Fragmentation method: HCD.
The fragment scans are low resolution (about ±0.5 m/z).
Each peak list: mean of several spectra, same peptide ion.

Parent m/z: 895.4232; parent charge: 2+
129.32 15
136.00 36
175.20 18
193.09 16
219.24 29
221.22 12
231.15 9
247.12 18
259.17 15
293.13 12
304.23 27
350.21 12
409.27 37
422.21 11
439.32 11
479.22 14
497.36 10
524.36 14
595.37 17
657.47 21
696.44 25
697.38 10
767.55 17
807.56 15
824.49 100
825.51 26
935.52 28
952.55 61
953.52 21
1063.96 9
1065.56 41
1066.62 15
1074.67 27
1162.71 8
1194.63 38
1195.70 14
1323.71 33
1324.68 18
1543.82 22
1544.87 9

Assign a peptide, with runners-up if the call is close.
{"VFGYEELQGATADFSR": 0.99}

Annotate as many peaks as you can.
175.20: y1+
409.27: y3+
524.36: y4+
595.37: y5+
696.44: y6+
767.55: y7+
824.49: y8+
952.55: y9+
1065.56: y10+
1194.63: y11+
1323.71: y12+
1543.82: y14+
247.12: b2+
304.23: b3+
935.52: y9-NH3+
219.24: a2+
439.32: a4+
136.00: immonium Y
825.51: y8+ M+1
953.52: y9+ M+1
1066.62: y10+ M+1
1324.68: y12+ M+1
1544.87: y14+ M+1

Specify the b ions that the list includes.
b2 and b3.

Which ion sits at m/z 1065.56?
At m/z 1065.56 the ion is y10+, which denotes the last 10 residues (LQGATADFSR), charge 1+.

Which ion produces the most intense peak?
m/z 824.49 is y8+: the last 8 residues (GATADFSR), charge 1+.